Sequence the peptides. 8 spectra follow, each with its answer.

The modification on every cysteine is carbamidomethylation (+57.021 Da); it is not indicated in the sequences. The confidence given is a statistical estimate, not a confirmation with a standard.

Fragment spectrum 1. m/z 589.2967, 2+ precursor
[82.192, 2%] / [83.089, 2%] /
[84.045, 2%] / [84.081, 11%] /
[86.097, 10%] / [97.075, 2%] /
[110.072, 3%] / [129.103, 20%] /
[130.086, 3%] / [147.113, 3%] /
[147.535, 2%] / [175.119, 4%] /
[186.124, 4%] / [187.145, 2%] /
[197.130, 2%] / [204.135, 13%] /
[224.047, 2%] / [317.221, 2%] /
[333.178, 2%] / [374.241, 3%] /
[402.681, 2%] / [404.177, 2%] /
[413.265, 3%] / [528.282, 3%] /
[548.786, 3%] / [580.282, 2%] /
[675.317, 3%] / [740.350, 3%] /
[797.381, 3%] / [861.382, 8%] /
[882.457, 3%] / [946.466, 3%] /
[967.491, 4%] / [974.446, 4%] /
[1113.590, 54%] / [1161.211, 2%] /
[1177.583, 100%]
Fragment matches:
| m/z | ion |
|---|---|
| 147.113 | y1 +K |
| 204.135 | y2 +G |
| 317.221 | y3 +L |
| 374.241 | y4 +G |
| 528.282 | b4 |
| 675.317 | b5 +M(ox) |
| 402.681 | b6^2+ +E |
| 861.382 | b7 +G |
| 129.103 | y1-H2O |
| 130.086 | y1-NH3 |
| 186.124 | y2-H2O |
| 797.381 | b7-CH4SO |
| 967.491 | b9-CH4SO |
| 84.045 | immonium E-H2O |
| 84.081 | immonium K-NH3 |
| 86.097 | immonium L/I |
Candidates, best first: {"REEIM(ox)EGLGK": 0.99}
Modified residues: oxidation on M5 | Precursor mass error: -1.7 ppm | Backbone bonds with an ion: 6 of 9 | From protein: glutamine--fructose-6-phosphate transaminase (isomerizing) (SMACR_00314, A0A8S9A5X9) | Precursor neutral mass: 1176.579 Da | Stretches of unproven order: R1-I4

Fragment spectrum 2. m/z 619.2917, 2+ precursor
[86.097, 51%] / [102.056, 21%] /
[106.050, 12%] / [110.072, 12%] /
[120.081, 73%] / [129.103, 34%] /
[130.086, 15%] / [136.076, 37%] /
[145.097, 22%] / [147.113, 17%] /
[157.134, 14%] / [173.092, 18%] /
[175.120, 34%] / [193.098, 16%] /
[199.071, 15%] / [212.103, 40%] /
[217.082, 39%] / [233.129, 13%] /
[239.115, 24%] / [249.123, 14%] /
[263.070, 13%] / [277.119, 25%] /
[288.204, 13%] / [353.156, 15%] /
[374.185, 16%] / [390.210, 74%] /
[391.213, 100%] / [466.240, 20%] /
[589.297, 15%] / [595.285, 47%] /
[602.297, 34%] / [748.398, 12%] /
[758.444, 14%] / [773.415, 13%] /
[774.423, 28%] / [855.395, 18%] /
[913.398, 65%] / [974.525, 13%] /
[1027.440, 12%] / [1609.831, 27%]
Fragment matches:
| m/z | ion |
|---|---|
| 147.113 | y1 +K |
| 913.398 | y7 |
| 1027.440 | y8 +N |
| 129.103 | y1-H2O |
| 130.086 | y1-NH3 |
| 86.097 | immonium L/I |
| 102.056 | immonium E |
| 120.081 | immonium F |
| 136.076 | immonium Y |
Candidates, best first: {"IPNPDYFEDK": 0.90}
Modified residues: none | Precursor mass error: +2.1 ppm | Backbone bonds with an ion: 3 of 9 | From protein: Calcium-binding protein cnx1 (SMACR_04852, A0A8S8ZU24) | Precursor neutral mass: 1236.569 Da | Stretches of unproven order: I1-P2, P4-D9

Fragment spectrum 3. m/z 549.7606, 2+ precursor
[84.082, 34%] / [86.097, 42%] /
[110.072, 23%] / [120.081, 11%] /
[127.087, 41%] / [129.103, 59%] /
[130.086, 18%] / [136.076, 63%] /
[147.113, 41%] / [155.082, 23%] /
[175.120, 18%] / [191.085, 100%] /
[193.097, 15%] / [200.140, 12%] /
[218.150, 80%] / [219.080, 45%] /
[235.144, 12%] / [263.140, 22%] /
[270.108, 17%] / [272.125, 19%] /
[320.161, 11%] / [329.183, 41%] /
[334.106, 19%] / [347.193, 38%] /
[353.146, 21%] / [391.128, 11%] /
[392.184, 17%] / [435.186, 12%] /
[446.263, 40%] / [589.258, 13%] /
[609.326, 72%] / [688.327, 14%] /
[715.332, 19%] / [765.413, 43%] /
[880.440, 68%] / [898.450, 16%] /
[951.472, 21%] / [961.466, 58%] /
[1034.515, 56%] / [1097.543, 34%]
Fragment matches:
| m/z | ion |
|---|---|
| 147.113 | y1 +K |
| 218.150 | y2 +A |
| 347.193 | y3 +E |
| 446.263 | y4 +V |
| 609.326 | y5 +Y |
| 765.413 | y7 +GV |
| 880.440 | y8 +D |
| 951.472 | y9 +A |
| 219.080 | b2 +M(ox)A |
| 334.106 | b3 +D |
| 391.128 | b4 +G |
| 129.103 | y1-H2O |
| 130.086 | y1-NH3 |
| 200.140 | y2-H2O |
| 329.183 | y3-H2O |
| 155.082 | b2-CH4SO |
| 270.108 | b3-CH4SO |
| 589.258 | b6-CH4SO |
| 688.327 | b7-CH4SO |
| 191.085 | a2 |
| 235.144 | int VY-CO |
| 263.140 | int VY |
| 272.125 | int DGV |
| 320.161 | int GVY |
| 392.184 | int YVE |
| 435.186 | int DGVY |
| 84.082 | immonium K-NH3 |
| 136.076 | immonium Y |
Candidates, best first: {"M(ox)ADGVYVEAK": 0.99}
Modified residues: oxidation on M1 | Precursor mass error: +0.3 ppm | Backbone bonds with an ion: 9 of 9 | From protein: GB1/RHD3-type G domain-containing protein (SEY1, A0A8S8ZF01) | Precursor neutral mass: 1097.507 Da | Stretches of unproven order: none

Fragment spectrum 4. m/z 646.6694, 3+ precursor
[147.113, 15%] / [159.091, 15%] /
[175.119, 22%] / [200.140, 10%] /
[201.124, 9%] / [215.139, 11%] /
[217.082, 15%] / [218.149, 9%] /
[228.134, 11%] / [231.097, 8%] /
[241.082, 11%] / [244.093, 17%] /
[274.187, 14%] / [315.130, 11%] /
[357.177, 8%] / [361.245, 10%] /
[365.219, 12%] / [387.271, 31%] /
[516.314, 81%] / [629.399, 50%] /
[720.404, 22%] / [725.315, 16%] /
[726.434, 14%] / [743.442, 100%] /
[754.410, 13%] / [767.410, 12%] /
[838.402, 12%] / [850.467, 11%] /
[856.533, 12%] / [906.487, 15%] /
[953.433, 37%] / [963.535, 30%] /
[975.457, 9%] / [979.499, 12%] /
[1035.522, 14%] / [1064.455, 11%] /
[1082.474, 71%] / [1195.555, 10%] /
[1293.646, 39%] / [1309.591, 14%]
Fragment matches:
| m/z | ion |
|---|---|
| 175.119 | y1 +R |
| 274.187 | y2 +V |
| 387.271 | y3 +I |
| 516.314 | y4 +E |
| 629.399 | y5 +I |
| 743.442 | y6 +N |
| 725.315 | b7 |
| 838.402 | b8 +L |
| 953.433 | b9 +D |
| 1082.474 | b10 +E |
| 1195.555 | b11 +L |
| 1309.591 | b12 +N |
| 1064.455 | b10-H2O |
| 200.140 | int LN-CO |
| 201.124 | int SL |
| 228.134 | int LN |
| 244.093 | int QD |
| 357.177 | int QDL |
Candidates, best first: {"GSLSHQDLDELNIEIVR": 0.99}
Modified residues: none | Precursor mass error: +0.5 ppm | Backbone bonds with an ion: 10 of 16 | From protein: V-type proton ATPase subunit (SMACR_08273, A0A8S8ZSC8) | Precursor neutral mass: 1936.986 Da | Stretches of unproven order: G1-D7

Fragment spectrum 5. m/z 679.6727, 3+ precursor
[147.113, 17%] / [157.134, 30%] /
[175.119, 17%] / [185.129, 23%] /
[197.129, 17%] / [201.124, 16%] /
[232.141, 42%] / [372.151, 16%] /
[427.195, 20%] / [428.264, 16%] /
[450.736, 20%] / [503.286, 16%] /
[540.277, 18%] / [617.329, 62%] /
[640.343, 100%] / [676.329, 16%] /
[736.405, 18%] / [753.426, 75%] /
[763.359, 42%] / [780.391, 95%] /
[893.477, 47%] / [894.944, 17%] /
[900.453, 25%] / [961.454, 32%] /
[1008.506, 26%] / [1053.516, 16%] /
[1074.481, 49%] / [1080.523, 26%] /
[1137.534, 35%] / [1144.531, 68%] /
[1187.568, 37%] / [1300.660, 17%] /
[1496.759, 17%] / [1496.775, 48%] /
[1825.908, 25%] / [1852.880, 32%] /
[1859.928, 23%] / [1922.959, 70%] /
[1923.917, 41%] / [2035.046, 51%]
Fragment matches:
| m/z | ion |
|---|---|
| 147.113 | y1 +K |
| 503.286 | y4 +EQV |
| 617.329 | y5 +N |
| 780.391 | y6 +Y |
| 893.477 | y7 +L |
| 1008.506 | y8 +D |
| 1137.534 | y9 +E |
| 1852.880 | y15 |
| 1923.917 | y16 +A |
| 185.129 | b2 +LA |
| 428.264 | b4 +SR |
| 640.343 | b6 +PD |
| 753.426 | b7 +I |
| 450.736 | b8^2+ +M(ox) |
| 1144.531 | b10 +ED |
| 763.359 | y6-NH3 |
| 1859.928 | y16-CH4SO |
| 736.405 | b7-NH3 |
| 157.134 | a2 |
| 372.151 | int NEQ |
Candidates, best first: {"LASRPDIM(ox)EDLYNEQVK": 0.99}
Modified residues: oxidation on M8 | Precursor mass error: +3.8 ppm | Backbone bonds with an ion: 12 of 16 | From protein: Eburicol 14-alpha-demethylase (SMACR_05737, A0A8S8ZRW9) | Precursor neutral mass: 2035.996 Da | Stretches of unproven order: S3-R4, P5-D6, E14-V16

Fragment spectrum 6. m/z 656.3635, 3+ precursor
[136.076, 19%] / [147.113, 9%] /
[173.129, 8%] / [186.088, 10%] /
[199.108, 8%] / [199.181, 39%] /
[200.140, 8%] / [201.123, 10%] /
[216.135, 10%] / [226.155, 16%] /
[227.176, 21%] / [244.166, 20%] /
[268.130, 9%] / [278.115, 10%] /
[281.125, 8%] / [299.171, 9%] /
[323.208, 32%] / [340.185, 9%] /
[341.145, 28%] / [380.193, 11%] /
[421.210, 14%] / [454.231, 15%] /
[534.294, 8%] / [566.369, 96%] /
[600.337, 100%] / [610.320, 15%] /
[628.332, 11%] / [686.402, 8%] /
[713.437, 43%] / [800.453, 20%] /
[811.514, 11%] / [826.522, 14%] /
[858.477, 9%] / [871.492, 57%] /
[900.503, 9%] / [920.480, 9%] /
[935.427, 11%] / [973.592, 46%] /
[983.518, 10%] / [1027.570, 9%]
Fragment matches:
| m/z | ion |
|---|---|
| 147.113 | y1 +K |
| 600.337 | y5 |
| 800.453 | y7 +SI |
| 871.492 | y8 +A |
| 227.176 | b2 +II |
| 628.332 | b7 |
| 983.518 | b10 +IQN |
| 610.320 | b7-H2O |
| 199.181 | a2 |
| 299.171 | int NIA |
| 341.145 | int PQD |
| 454.231 | int IPQD |
Candidates, best first: {"IIAEGGSIQNIASIPQDIK": 0.90}
Modified residues: none | Precursor mass error: -2.5 ppm | Backbone bonds with an ion: 7 of 18 | From protein: Ribonucleoside-diphosphate reductase (SMACR_07771, A0A8S8ZNK6) | Precursor neutral mass: 1966.069 Da | Stretches of unproven order: A3-S7, I8-N10, S13-I14, P15-I18

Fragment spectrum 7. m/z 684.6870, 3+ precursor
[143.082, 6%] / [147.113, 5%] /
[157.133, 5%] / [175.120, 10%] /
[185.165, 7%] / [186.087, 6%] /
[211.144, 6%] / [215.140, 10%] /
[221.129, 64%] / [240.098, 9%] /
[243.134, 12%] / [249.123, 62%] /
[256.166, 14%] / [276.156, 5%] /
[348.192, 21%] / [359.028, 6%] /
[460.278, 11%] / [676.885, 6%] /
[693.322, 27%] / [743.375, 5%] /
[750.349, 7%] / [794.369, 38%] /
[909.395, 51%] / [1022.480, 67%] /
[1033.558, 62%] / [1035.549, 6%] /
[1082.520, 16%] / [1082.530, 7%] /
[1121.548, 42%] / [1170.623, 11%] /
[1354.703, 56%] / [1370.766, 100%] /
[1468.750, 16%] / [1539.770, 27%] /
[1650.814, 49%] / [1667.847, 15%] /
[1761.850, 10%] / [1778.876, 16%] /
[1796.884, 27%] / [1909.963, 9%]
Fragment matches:
| m/z | ion |
|---|---|
| 147.113 | y1 +K |
| 276.156 | y2 +E |
| 460.278 | y4 +LA |
| 1033.558 | y9 |
| 1170.623 | y10 +H |
| 1354.703 | y12 +PS |
| 1468.750 | y13 +N |
| 1539.770 | y14 +A |
| 1667.847 | y15 +Q |
| 1796.884 | y16 +E |
| 1909.963 | y17 +L |
| 143.082 | b2 +AA |
| 256.166 | b3 +L |
| 1650.814 | y15-NH3 |
| 1778.876 | y16-H2O |
Candidates, best first: {"AALEQANPSHPFLTDLAEK": 0.99}
Modified residues: none | Precursor mass error: +3.3 ppm | Backbone bonds with an ion: 11 of 18 | From protein: Coatomer subunit epsilon (SMACR_02690, A0A8S9A5W7) | Precursor neutral mass: 2051.039 Da | Stretches of unproven order: P8-S9, P11-D15, L16-A17

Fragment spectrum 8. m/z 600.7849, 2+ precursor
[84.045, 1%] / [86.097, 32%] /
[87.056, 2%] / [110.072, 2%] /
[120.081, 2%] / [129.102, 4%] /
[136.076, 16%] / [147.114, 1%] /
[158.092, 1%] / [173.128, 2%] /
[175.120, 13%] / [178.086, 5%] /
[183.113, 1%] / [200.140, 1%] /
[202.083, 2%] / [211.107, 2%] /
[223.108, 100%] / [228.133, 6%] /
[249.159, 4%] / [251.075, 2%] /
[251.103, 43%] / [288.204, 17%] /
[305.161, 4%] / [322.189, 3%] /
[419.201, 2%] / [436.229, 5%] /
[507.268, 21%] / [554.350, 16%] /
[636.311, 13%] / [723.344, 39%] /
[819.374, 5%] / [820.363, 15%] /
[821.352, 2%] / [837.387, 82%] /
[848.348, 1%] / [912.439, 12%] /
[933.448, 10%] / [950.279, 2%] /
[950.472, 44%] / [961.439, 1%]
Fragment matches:
| m/z | ion |
|---|---|
| 175.120 | y1 +R |
| 322.189 | y2 +F |
| 436.229 | y3 +N |
| 507.268 | y4 +A |
| 636.311 | y5 +E |
| 723.344 | y6 +S |
| 837.387 | y7 +N |
| 419.201 | y7^2+ |
| 950.472 | y8 +I |
| 251.103 | b2 +SY |
| 158.092 | y1-NH3 |
| 305.161 | y2-NH3 |
| 819.374 | y7-H2O |
| 820.363 | y7-NH3 |
| 933.448 | y8-NH3 |
| 223.108 | a2 |
| 200.140 | int IN-CO |
| 202.083 | int NS |
| 228.133 | int IN |
| 84.045 | immonium E-H2O |
| 86.097 | immonium L/I |
| 87.056 | immonium N |
| 120.081 | immonium F |
| 136.076 | immonium Y |
Candidates, best first: {"SYINSEANFR": 0.99}
Modified residues: none | Precursor mass error: -1.5 ppm | Backbone bonds with an ion: 8 of 9 | From protein: Transaldolase (SMACR_05032, A0A8S9A325) | Precursor neutral mass: 1199.555 Da | Stretches of unproven order: S1-Y2

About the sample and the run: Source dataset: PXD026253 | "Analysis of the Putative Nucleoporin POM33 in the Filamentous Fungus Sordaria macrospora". Sampled organism(s): Sordaria macrospora. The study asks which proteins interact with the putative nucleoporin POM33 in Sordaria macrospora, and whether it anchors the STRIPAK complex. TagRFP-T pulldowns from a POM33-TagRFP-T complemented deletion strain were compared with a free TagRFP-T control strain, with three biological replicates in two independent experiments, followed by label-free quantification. Peptides were produced with trypsin as the protease. Which instrument? Q Exactive HF. Peaks come from MaxQuant's processed lists, in which most multiply charged fragments are given as 1+.